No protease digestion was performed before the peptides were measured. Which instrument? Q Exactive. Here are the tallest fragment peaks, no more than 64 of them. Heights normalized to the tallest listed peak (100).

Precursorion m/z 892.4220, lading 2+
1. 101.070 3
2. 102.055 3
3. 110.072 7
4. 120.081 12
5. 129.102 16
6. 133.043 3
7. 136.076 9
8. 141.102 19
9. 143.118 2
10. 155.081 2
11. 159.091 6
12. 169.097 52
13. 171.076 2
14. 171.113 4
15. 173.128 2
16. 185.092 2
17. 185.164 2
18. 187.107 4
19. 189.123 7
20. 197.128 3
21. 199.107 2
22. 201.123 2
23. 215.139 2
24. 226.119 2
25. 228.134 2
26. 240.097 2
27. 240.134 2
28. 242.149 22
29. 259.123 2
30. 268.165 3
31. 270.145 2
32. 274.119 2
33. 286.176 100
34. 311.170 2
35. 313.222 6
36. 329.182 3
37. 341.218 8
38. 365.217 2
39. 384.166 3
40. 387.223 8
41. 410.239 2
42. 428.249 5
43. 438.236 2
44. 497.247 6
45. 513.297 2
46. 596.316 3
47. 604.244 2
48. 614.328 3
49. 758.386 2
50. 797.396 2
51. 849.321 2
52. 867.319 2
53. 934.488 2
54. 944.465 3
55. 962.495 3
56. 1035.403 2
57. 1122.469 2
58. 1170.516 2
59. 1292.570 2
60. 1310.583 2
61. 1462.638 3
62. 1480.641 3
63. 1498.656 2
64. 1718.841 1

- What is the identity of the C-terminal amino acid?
  Valine (V)

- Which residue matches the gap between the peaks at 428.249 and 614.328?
  Here the gap is 186.079, a match for tryptophan (W) with its residue mass of 186.079.

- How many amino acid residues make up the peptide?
  Its length is 18 residues.

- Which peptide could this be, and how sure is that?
  AGIVSWGSGFC[Carbamidomethyl]STSTPAV
Confidence in the match: near certain, 99%
Also possible: none close

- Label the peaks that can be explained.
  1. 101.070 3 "a2"
2. 102.055 3 "?"
3. 110.072 7 "?"
4. 120.081 12 "immonium F"
5. 129.102 16 "?"
6. 133.043 3 "immonium C(cam)"
7. 136.076 9 "?"
8. 141.102 19 "internal PA-CO"
9. 143.118 2 "?"
10. 155.081 2 "?"
11. 159.091 6 "immonium W"
12. 169.097 52 "internal PA"
13. 171.076 2 "?"
14. 171.113 4 "y2-H2O"
15. 173.128 2 "?"
16. 185.092 2 "?"
17. 185.164 2 "?"
18. 187.107 4 "internal VS"
19. 189.123 7 "y2"
20. 197.128 3 "?"
21. 199.107 2 "internal TP"
22. 201.123 2 "?"
23. 215.139 2 "?"
24. 226.119 2 "?"
25. 228.134 2 "?"
26. 240.097 2 "?"
27. 240.134 2 "?"
28. 242.149 22 "b3"
29. 259.123 2 "?"
30. 268.165 3 "y3-H2O"
31. 270.145 2 "internal TPA"
32. 274.119 2 "internal SW"
33. 286.176 100 "y3"
34. 311.170 2 "?"
35. 313.222 6 "a4"
36. 329.182 3 "?"
37. 341.218 8 "b4"
38. 365.217 2 "?"
39. 384.166 3 "?"
40. 387.223 8 "y4"
41. 410.239 2 "b5-H2O"
42. 428.249 5 "b5"
43. 438.236 2 "?"
44. 497.247 6 "?"
45. 513.297 2 "?"
46. 596.316 3 "b6-H2O"
47. 604.244 2 "?"
48. 614.328 3 "b6"
49. 758.386 2 "b8"
50. 797.396 2 "b9-H2O"
51. 849.321 2 "?"
52. 867.319 2 "?"
53. 934.488 2 "?"
54. 944.465 3 "b10-H2O"
55. 962.495 3 "?"
56. 1035.403 2 "?"
57. 1122.469 2 "?"
58. 1170.516 2 "y12"
59. 1292.570 2 "b13-H2O"
60. 1310.583 2 "b13"
61. 1462.638 3 "?"
62. 1480.641 3 "b15-H2O"
63. 1498.656 2 "b15"
64. 1718.841 1 "?"